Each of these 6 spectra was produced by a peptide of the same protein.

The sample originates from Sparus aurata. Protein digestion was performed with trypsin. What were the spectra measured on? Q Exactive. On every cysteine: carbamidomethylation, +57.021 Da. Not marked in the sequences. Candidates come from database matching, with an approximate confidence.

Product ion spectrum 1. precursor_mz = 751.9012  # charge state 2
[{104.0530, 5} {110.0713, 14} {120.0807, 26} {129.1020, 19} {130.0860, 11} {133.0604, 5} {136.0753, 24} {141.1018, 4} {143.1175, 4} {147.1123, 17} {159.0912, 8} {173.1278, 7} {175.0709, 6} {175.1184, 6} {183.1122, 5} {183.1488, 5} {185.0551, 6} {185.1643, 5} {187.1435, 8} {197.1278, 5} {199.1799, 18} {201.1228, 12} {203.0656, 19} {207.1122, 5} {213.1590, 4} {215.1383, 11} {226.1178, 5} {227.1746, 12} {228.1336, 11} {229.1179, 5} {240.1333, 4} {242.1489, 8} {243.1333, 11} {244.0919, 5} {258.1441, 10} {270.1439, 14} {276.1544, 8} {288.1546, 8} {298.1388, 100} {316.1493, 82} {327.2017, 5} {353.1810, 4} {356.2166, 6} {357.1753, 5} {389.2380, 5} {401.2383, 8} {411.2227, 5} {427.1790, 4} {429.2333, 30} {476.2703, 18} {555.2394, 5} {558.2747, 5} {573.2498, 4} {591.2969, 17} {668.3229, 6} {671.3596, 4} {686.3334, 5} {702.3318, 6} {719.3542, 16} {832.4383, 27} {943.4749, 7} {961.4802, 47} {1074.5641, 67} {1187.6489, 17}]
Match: DSLIIELQDSIEK, 99%
Fragment annotation: 298.1388 b3-H2O+; 316.1493 b3+; 1074.5641 y9+; 961.4802 y8+; 429.2333 b4+; 832.4383 y7+; 129.1020 y1-H2O+; 203.0656 b2+; 199.1799 int. LI-CO; 476.2703 y4+; 147.1123 y1+; 591.2969 y5+; 1187.6489 y10+; 719.3542 y6+; 227.1746 int. LI; 201.1228 int. SL; 243.1333 int. IE; 215.1383 int. IE-CO; 130.0860 y1-NH3+; 258.1441 y2-H2O+; 288.1546 a3+; 401.2383 a4+; 276.1544 y2+; 242.1489 int. LQ; 173.1278 int. SL-CO; 943.4749 y8-H2O+; 702.3318 y6-NH3+; 185.0551 b2-H2O+; 356.2166 int. IIE; 175.0709 a2+; 183.1122 int. SL-H2O; 389.2380 y3+; 357.1753 int. LQD; 244.0919 int. QD; 411.2227 b4-H2O+; 671.3596 b6+

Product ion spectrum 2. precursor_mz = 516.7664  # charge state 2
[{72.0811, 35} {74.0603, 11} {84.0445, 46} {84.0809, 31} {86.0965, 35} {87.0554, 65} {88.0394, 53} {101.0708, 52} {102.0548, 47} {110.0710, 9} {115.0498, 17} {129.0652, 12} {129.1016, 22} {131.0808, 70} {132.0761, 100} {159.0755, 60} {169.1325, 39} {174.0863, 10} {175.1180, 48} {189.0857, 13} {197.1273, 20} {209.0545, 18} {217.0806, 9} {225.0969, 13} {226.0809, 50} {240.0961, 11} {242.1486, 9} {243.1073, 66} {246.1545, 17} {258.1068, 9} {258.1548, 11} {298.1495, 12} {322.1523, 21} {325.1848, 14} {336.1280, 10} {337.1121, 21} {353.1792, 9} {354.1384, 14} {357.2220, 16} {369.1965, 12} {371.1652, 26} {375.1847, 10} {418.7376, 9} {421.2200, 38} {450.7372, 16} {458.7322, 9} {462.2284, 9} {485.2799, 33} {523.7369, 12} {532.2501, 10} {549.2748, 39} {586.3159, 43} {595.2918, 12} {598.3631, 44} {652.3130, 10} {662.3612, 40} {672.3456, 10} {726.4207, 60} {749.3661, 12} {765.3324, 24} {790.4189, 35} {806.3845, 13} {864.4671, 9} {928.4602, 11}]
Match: NQQLQVM[Oxidation]R, 99%
Fragment annotation: 243.1073 b2+; 87.0554 a1+; 726.4207 y6-CH4SO+; 101.0708 imm Q; 226.0809 b2-NH3+; 175.1180 y1+; 84.0445 imm Q-NH3; 598.3631 y5-CH4SO+; 662.3612 y5+; 549.2748 y4+; 421.2200 y3+; 86.0965 imm L/I; 790.4189 y6+; 72.0811 imm V; 485.2799 y4-CH4SO+; 371.1652 b3+; 322.1523 y2+; 357.2220 y3-CH4SO+; 354.1384 b3-NH3+; 225.0969 b2-H2O+; 258.1548 y2-CH4SO+; 532.2501 y4-NH3+
Further peaks fit a co-eluting peptide: SAEPVQEGPGPEGHR, charge 3, m/z 516.25; its peaks: 159.0755 b2+; 369.1965 y3+; 595.2918 y5+; 652.3130 y6+; 749.3661 y7+; 806.3845 y8+

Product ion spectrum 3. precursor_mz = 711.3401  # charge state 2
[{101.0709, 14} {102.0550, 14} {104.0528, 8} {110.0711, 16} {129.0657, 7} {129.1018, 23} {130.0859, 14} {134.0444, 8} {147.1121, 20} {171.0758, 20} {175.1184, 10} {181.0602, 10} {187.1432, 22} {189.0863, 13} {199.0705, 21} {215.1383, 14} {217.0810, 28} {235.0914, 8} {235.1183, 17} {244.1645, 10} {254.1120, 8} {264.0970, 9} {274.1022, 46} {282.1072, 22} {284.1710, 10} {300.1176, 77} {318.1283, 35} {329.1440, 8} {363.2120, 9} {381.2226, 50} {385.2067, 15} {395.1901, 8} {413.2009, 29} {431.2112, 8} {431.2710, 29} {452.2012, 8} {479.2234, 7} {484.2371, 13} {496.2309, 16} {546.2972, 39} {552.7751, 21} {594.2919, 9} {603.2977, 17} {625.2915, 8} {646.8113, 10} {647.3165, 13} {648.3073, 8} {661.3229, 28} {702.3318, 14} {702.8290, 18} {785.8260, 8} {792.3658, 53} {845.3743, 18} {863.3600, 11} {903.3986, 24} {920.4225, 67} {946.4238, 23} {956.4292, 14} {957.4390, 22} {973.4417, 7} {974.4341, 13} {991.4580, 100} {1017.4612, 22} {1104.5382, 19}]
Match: ESTLAQMDDRQK, 99%
Fragment annotation: 991.4580 y8+; 300.1176 b3-H2O+; 920.4225 y7+; 792.3658 y6+; 546.2972 y4+; 318.1283 b3+; 413.2009 b4-H2O+; 431.2710 y3+; 661.3229 y5+; 217.0810 b2+; 903.3986 y7-NH3+; 129.1018 y1-H2O+; 187.1432 int. TL-CO; 199.0705 b2-H2O+; 552.7751 y9++; 147.1121 y1+; 1104.5382 y9+; 702.8290 precursor-H2O++ iso1; 603.2977 y10++; 496.2309 y8++; 215.1383 int. TL; 702.3318 precursor-H2O++; 101.0709 imm Q; 130.0859 y1-NH3+; 102.0550 a1+; 484.2371 b5-H2O+; 189.0863 a2+; 647.3165 y11++ iso1; 974.4341 y8-NH3+; 646.8113 y11++; 594.2919 y10-H2O++; 431.2112 b4+; 452.2012 y7-NH3++; 104.0528 imm M; 973.4417 y8-H2O+
Further peaks fit a co-eluting peptide: TDGMATGYEDPHK, charge 2, m/z 711.30; its peaks: 274.1022 b3+; 284.1710 y2+; 381.2226 y3+; 625.2915 y5+; 845.3743 y7+; 946.4238 y8+; 1017.4612 y9+

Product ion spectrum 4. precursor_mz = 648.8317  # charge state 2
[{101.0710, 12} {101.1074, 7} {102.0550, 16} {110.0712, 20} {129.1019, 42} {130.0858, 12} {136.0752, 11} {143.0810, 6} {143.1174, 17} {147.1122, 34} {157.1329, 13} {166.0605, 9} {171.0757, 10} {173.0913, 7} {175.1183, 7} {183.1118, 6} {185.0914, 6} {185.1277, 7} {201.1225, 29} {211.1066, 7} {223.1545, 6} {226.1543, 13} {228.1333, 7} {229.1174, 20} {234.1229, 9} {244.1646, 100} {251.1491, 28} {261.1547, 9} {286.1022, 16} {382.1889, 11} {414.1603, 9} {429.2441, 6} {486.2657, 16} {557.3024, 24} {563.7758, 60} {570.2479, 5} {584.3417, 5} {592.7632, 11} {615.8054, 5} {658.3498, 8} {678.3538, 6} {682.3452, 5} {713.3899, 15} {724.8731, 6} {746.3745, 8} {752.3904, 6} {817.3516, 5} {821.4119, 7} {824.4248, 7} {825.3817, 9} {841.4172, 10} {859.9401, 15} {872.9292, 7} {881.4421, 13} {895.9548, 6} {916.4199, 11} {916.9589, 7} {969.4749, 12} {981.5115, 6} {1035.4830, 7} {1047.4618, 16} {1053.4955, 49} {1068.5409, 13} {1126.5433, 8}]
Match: EVVQYYRDPK, 99%
Fragment annotation: 244.1646 y2+; 1053.4955 b8+; 129.1019 y1-H2O+; 147.1122 y1+; 201.1225 a2+; 229.1174 b2+; 102.0550 a1+; 1068.5409 y8+; 226.1543 y2-H2O+; 101.0710 imm Q; 130.0858 y1-NH3+; 969.4749 y7+; 136.0752 imm Y; 841.4172 y6+; 1035.4830 b8-H2O+; 211.1066 b2-H2O+; 101.1074 imm K; 678.3538 y5+

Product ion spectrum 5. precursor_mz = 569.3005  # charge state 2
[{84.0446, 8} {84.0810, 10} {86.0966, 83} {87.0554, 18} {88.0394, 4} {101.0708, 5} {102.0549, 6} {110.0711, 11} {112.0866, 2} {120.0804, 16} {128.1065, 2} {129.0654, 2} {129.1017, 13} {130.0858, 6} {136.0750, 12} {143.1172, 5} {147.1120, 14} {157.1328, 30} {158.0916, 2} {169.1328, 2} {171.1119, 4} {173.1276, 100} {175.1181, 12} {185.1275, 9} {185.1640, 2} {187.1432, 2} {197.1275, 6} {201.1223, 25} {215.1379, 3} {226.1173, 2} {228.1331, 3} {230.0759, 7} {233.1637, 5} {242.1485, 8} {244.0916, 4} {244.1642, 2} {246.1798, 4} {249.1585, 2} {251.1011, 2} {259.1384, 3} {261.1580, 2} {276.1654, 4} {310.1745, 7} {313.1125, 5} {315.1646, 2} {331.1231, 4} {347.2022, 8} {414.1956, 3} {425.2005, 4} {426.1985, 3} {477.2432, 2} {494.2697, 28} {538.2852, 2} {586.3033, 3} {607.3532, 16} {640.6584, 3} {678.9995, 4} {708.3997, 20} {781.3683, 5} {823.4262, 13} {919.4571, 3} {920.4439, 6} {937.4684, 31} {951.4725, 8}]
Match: SLNDTIFATR, 99%
Fragment annotation: 173.1276 a2+; 86.0966 imm L/I; 937.4684 y8+; 494.2697 y4+; 201.1223 b2+; 708.3997 y6+; 87.0554 imm N; 120.0804 imm F; 607.3532 y5+; 823.4262 y7+; 175.1181 y1+; 347.2022 y3+; 230.0759 int. ND; 920.4439 y8-NH3+; 197.1275 int. TI-H2O; 313.1125 int. NDT-H2O; 233.1637 int. IF-CO; 88.0394 imm D; 276.1654 y2+; 331.1231 int. NDT; 215.1379 int. TI; 228.1331 int. LN; 919.4571 y8-H2O+; 259.1384 y2-NH3+; 477.2432 y4-NH3+; 158.0916 y1-NH3+; 315.1646 b3+; 112.0866 imm R-NH3; 261.1580 int. IF; 187.1432 int. TI-CO

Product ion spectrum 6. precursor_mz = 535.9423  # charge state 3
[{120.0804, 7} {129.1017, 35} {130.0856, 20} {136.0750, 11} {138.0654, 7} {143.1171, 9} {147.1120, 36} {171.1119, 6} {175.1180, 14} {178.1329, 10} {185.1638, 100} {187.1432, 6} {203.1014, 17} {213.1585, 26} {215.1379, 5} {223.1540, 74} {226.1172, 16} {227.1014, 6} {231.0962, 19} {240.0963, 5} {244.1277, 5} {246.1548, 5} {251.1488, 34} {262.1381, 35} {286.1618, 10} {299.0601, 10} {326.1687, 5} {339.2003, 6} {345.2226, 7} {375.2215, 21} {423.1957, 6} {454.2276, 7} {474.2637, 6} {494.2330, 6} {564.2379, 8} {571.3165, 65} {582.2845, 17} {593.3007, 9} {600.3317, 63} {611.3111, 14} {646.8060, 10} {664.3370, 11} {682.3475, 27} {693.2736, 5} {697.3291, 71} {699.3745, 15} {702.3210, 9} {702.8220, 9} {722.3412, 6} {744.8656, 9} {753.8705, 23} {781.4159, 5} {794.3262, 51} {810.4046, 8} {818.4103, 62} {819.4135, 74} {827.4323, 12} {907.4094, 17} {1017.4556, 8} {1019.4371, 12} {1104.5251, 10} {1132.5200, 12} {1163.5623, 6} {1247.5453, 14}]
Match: VLTEYERDPQLDK, 99%
Fragment annotation: 185.1638 a2+; 697.3291 y11++; 600.3317 y5+; 147.1120 y1+; 262.1381 y2+; 129.1017 y1-H2O+; 213.1585 b2+; 753.8705 y12++; 375.2215 y3+; 130.0856 y1-NH3+; 582.2845 y9++; 136.0750 imm Y; 646.8060 y10++; 744.8656 y12-H2O++; 564.2379 int. YERD; 454.2276 int. DPQL; 1163.5623 y9+; 339.2003 int. PQL; 244.1277 y2-H2O+

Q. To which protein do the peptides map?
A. Envoplakin-like (LOC115575925, A0A671U1Y1).